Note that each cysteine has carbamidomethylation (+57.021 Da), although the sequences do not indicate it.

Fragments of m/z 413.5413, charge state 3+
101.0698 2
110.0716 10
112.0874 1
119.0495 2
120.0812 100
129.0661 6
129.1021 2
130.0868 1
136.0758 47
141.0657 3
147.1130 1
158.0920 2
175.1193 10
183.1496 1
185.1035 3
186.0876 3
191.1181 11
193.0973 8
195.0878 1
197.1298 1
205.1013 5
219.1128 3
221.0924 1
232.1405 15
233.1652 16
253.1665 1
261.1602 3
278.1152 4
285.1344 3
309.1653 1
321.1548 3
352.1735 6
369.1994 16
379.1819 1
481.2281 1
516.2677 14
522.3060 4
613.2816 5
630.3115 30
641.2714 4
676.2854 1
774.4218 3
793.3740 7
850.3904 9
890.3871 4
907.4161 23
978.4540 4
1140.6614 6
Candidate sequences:
1. IFAGGYNFHGR, probability 0.99
Modified residues: none
Calculated mass: 1237.5992 Da
Precursor error: +2.3 ppm
Cleavages seen: 9 of 10
Observed mass: 1237.602 Da
Peptide ends: one end was not made by the enzyme
Fragment matches: 120.0812 = imm. F | 136.0758 = imm. Y | 630.3115 = y(5) | 907.4161 = y(8) | 369.1994 = y(3) | 233.1652 = a(2) | 232.1405 = y(2) | 516.2677 = y(4) | 191.1181 = internal-FA-CO | 110.0716 = imm. H | 175.1193 = y(1) | 850.3904 = y(7) | 193.0973 = internal-GY-CO | 793.3740 = y(6) | 352.1735 = y(3)-NH3 | 129.0661 = internal-AG | 613.2816 = y(5)-NH3 | 890.3871 = y(8)-NH3 | 278.1152 = internal-YN | 978.4540 = y(9) | 219.1128 = internal-FA | 261.1602 = b(2) | 185.1035 = y(3)++ | 186.0876 = internal-AGG | 285.1344 = internal-FH | 158.0920 = y(1)-NH3 | 101.0698 = internal-AG-CO | 112.0874 = imm. R-NH3 | 195.0878 = internal-HG | 221.0924 = internal-GY

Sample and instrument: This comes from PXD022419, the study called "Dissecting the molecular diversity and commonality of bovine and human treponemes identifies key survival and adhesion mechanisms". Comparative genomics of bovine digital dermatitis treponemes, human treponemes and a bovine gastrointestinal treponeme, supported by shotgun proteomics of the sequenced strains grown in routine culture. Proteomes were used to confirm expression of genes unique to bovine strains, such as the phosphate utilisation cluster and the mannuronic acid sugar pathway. Experimental condition: organism: Treponema pedis; material: cell pellet. The digest was prepared with trypsin. The mass spectrometer used for acquisition was Q Exactive.